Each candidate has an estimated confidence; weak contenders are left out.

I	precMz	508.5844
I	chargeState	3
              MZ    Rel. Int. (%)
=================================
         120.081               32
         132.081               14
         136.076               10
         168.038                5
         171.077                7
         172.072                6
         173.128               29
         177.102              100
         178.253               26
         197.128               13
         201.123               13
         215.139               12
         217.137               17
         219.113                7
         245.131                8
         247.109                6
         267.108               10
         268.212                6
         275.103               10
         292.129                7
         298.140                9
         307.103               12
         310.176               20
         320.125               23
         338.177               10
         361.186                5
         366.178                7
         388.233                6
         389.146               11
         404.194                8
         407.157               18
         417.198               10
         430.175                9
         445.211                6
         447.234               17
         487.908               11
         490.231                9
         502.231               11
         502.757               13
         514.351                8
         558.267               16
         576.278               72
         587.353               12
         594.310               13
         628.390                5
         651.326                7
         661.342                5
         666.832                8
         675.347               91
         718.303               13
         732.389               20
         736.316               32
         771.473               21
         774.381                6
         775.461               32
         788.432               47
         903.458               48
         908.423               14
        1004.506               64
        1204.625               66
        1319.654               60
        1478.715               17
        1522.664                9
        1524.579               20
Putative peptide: [+57.0215]-FDSLTDLVEHYK
How sure: 85%
Other contenders: none of these (15%)
PTMs: carbamidomethylation on the N-terminus
Molecular formula: C69H102N16O23
Precursor mass error: +0.7 ppm
Explained intensity: 71%
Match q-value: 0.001
Neutral mass: 1522.731 Da
Residues the ladder does not order: Y11-K12
Assignments: 120.081 [immonium F] | 136.076 [immonium Y] | 173.128 [internal SL-CO] | 177.102 [a_1] | 197.128 [internal LT-H2O] | 201.123 [internal SL] | 215.139 [internal LT] | 267.108 [internal EH] | 292.129 [a_2] | 310.176 [y_2] | 320.125 [b_2] | 338.177 [y_5²⁺] | 366.178 [internal VEH] | 389.146 [b_3-H2O] | 407.157 [b_3] | 417.198 [internal DSLT] | 430.175 [internal EHY] | 447.234 [y_3] | 502.231 [b_4-H2O] | 502.757 [y_8²⁺] | 558.267 [y_4-H2O] | 576.278 [y_4] | 651.326 [y_11-H2O²⁺] | 675.347 [y_5] | 718.303 [b_6-H2O] | 736.316 [b_6] | 788.432 [y_6] | 903.458 [y_7] | 1004.506 [y_8] | 1204.625 [y_10] | 1319.654 [y_11]

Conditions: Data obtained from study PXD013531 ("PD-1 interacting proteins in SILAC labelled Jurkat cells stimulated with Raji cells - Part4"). The sample was obtained from Homo sapiens. The sample: strain: Jurkat T cells with heavy-labelled Raji B cells; material: PD-1-OST affinity-purified complexes from cell lysate; extract: Strep-Tactin affinity purification. Protease: trypsin. Mass spectrometer: Orbitrap Fusion Lumos. Fragment peaks have been charge-reduced to 1+ wherever their charge could be determined.